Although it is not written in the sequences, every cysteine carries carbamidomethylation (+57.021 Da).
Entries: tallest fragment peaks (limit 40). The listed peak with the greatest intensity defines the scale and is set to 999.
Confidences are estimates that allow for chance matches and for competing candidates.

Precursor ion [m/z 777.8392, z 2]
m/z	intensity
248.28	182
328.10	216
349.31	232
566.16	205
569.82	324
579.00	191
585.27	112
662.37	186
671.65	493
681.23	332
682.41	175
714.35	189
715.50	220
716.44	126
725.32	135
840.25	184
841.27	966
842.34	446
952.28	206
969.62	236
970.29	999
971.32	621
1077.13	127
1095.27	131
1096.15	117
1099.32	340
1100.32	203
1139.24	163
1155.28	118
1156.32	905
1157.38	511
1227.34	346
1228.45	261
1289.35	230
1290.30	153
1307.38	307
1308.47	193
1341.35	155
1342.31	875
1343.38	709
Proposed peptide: LVDAGEECDCGTPK(+4.03) - confident, 99%
Formula: C61H95[2H]4N17O26S2; Monoisotopic mass: 1553.6640 Da; Precursor mass error: -0.1 ppm; Explained intensity: 85%; Bond coverage: 10 of 13; Protein's organism: Homo sapiens; Observed mass: 1553.664 Da; Residues the ladder does not order: L1-V2, C10-G11, P13-K14
Matched peaks: [(248.28, "y2"), (349.31, "y3"), (566.16, "y5"), (681.23, "y6"), (841.27, "y7"), (970.29, "y8"), (1099.32, "y9"), (1156.32, "y10"), (1227.34, "y11"), (1342.31, "y12"), (671.65, "y12 2+"), (328.10, "b3"), (585.27, "b6"), (714.35, "b7"), (1307.38, "b12"), (952.28, "y8-H2O"), (1139.24, "y10-NH3"), (569.82, "y10-H2O 2+"), (1289.35, "b12-H2O"), (682.41, "y6 13C"), (842.34, "y7 13C"), (971.32, "y8 13C"), (1100.32, "y9 13C"), (1157.38, "y10 13C"), (1228.45, "y11 13C"), (1290.30, "b12-H2O 13C"), (1308.47, "b12 13C"), (1343.38, "y12 13C")]

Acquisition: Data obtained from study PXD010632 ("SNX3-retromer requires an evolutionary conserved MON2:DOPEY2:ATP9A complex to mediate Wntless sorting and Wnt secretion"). Source species: Homo sapiens. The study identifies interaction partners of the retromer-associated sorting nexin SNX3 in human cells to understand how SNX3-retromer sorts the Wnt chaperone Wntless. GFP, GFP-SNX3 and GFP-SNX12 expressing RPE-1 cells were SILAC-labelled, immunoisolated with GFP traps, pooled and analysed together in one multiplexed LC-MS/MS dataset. The protease here was trypsin. Mass spectrometer: LTQ Orbitrap Velos. Fragmentation method: CID. Fragments were measured at unit resolution, so match them within 0.5 m/z.